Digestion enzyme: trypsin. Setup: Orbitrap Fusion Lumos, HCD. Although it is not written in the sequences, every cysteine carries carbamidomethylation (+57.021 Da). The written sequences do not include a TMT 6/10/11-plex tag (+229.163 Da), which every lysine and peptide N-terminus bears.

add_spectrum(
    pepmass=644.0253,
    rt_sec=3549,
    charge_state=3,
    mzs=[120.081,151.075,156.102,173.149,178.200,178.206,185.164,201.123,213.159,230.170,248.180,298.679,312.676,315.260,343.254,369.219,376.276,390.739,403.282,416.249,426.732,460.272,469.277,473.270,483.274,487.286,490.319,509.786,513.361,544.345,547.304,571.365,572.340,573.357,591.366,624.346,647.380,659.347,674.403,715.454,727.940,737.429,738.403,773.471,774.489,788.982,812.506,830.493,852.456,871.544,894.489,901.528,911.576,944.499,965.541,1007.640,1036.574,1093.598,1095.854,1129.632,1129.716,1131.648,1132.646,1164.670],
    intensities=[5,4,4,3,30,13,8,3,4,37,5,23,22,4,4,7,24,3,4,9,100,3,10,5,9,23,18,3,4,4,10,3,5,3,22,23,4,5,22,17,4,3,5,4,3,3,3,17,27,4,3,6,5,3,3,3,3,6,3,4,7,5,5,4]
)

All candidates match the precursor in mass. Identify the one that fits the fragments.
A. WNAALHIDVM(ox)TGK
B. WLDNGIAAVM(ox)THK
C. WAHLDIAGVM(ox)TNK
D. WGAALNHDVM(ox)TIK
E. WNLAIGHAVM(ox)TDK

Best fit: C
Tally of matched b and y ions: 2 for A, 2 for B, 18 for C, 5 for D and 2 for E.

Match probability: 99%
Peak labels:
y1 376.276
y2 490.319
y3 591.366
y4 738.403
y6 894.489
b1 416.249
b2 487.286
b3 624.346
b3 2+ 312.676
b4 737.429
b4 2+ 369.219
b5 852.456
b5 2+ 426.732
b6 965.541
b6 2+ 483.274
b7 1036.574
b8 1093.598
b8 2+ 547.304
y3-H2O 573.357
y4-CH4SO 674.403
y5-CH4SO 773.471
y6-CH4SO 830.493
y7-CH4SO 901.528
b2-H2O 469.277
b7-H2O 2+ 509.786
tag ion 230.170